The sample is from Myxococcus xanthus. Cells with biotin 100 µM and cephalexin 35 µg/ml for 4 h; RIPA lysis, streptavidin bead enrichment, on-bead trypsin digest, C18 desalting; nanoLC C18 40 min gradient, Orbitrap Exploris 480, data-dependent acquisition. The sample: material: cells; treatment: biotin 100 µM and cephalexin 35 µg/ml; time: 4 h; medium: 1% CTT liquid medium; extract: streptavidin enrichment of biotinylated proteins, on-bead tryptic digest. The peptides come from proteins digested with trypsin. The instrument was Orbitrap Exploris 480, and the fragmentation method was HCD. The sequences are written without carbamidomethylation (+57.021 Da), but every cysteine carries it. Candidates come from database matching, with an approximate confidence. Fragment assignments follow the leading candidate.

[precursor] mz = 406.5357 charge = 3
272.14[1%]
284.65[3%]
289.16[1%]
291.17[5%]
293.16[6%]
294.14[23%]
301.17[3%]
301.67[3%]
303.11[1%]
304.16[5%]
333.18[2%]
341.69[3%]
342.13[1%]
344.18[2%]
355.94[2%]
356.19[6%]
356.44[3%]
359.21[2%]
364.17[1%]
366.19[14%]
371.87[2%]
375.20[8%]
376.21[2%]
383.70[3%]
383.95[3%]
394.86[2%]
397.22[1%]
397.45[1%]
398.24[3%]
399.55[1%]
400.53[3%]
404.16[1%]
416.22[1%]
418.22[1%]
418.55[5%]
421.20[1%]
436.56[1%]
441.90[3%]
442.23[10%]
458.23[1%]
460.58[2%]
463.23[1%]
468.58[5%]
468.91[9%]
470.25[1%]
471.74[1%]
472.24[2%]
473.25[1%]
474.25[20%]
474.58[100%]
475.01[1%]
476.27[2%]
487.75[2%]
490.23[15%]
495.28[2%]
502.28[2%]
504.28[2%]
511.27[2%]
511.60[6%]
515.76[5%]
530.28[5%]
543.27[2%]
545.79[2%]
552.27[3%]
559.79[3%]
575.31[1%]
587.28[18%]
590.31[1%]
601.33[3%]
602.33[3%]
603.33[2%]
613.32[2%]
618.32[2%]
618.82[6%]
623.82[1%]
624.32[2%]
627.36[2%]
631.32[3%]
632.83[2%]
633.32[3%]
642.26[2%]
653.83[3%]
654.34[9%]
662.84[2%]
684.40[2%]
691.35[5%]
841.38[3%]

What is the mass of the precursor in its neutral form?
The calculation (m/z − 1.00728) × 3 returns 1216.585 Da.

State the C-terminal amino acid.
The residue is arginine (R).

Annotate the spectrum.
375.20	y3
490.23	y4
587.28	y5
294.14	y5(2+)
359.21	b3
473.25	b5
530.28	b6
631.32	b7
364.17	y7-H2O(2+)
841.38	y9-H2O
421.20	y9-H2O(2+)
613.32	b7-H2O
603.33	a7
400.53	parent-H2O(3+)
303.11	MGGG internal
342.13	PDE internal

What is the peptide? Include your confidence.
KVMGGGTPDEAR
How sure: 98%

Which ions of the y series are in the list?
y3, y4 and y5.